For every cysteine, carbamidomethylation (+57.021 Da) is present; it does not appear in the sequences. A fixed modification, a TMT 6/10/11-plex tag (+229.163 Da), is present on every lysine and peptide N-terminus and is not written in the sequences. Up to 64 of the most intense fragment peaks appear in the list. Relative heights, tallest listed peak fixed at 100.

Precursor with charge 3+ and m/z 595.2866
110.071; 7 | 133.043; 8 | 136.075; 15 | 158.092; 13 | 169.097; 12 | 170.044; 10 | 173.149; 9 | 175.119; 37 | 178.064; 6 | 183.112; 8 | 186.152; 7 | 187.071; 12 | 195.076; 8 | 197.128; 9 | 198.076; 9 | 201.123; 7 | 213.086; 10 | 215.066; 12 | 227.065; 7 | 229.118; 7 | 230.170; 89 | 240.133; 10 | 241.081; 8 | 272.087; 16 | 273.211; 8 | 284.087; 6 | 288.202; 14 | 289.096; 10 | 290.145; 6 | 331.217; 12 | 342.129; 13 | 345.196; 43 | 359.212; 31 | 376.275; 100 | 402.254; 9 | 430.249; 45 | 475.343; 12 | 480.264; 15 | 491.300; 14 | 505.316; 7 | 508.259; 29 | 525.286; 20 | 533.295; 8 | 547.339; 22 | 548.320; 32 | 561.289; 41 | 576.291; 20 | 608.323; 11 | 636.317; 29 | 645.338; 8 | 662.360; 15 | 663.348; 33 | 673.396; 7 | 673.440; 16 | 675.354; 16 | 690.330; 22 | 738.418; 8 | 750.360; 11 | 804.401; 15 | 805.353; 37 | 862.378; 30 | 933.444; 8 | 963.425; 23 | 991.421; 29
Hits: {"DYQNTEEVCQLR": "99%"}
Chemical formula: C71[13C]4H119N20[15N]O27S
Cleavages seen: 10 of 11
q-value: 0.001
Protein match: Kinetochore-associated protein 1 (KNTC1, P50748)
Peak labels: 175.12 -> y(1) | 288.20 -> y(2) | 576.29 -> y(4) | 675.35 -> y(5) | 804.40 -> y(6) | 933.44 -> y(7) | 345.20 -> b(1) | 508.26 -> b(2) | 636.32 -> b(3) | 750.36 -> b(4) | 158.09 -> y(1)-NH3 | 963.43 -> b(6)-NH3 | 480.26 -> a(2) | 608.32 -> a(3) | 133.04 -> imm. C(cam) | 136.08 -> imm. Y | 230.17 -> cleaved tag

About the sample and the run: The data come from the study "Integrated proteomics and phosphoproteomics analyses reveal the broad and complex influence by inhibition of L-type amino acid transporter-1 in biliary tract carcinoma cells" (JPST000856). This one is from Homo sapiens. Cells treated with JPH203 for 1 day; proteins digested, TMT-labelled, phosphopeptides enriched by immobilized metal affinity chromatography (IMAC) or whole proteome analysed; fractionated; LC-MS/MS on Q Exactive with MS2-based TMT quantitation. The sample: strain: KKU-055; material: biliary tract cancer cells; extract: whole proteome. Proteins were subjected to digestion with trypsin. Instrument = Q Exactive.